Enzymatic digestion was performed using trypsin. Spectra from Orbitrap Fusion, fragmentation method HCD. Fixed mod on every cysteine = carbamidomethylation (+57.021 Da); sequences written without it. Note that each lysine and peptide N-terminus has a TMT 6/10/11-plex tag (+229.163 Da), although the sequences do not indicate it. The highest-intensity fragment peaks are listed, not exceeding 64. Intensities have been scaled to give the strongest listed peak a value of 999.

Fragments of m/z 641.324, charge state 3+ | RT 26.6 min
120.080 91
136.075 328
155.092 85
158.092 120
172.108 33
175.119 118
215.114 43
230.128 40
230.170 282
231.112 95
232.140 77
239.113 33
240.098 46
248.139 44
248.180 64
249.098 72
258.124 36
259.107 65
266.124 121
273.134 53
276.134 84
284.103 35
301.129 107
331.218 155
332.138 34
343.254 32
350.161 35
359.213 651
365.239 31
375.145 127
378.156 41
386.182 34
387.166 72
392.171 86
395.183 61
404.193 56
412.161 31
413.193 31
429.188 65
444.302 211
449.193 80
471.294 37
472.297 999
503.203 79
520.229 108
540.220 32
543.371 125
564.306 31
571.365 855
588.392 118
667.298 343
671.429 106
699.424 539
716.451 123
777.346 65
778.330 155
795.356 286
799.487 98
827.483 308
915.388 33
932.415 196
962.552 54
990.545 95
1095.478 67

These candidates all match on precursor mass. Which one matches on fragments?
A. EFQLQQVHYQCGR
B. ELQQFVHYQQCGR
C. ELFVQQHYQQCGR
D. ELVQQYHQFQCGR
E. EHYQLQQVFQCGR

The answer is ELVQQYHQFQCGR, option D. Ion matches (b and y): 5 for A, 6 for B, 6 for C, 15 for D and 6 for E.

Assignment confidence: high
What each peak is: 175.119 -> y(1); 232.140 -> y(2); 392.171 -> y(3); 520.229 -> y(4); 667.298 -> y(5); 795.356 -> y(6); 932.415 -> y(7); 1095.478 -> y(8); 359.213 -> b(1); 472.297 -> b(2); 571.365 -> b(3); 699.424 -> b(4); 827.483 -> b(5); 990.545 -> b(6); 564.306 -> b(7)++; 158.092 -> y(1)-NH3; 215.114 -> y(2)-NH3; 375.145 -> y(3)-NH3; 503.203 -> y(4)-NH3; 778.330 -> y(6)-NH3; 915.388 -> y(7)-NH3; 331.218 -> a(1); 444.302 -> a(2); 543.371 -> a(3); 671.429 -> a(4); 799.487 -> a(5); 962.552 -> a(6); 248.139 -> QF-CO internal; 266.124 -> HQ internal; 273.134 -> YH-CO internal; 276.134 -> QF internal; 301.129 -> YH internal; 404.193 -> QFQ internal; 413.193 -> HQF internal; 429.188 -> QYH internal; 120.080 -> imm(F); 136.075 -> imm(Y); 230.170 -> tag ion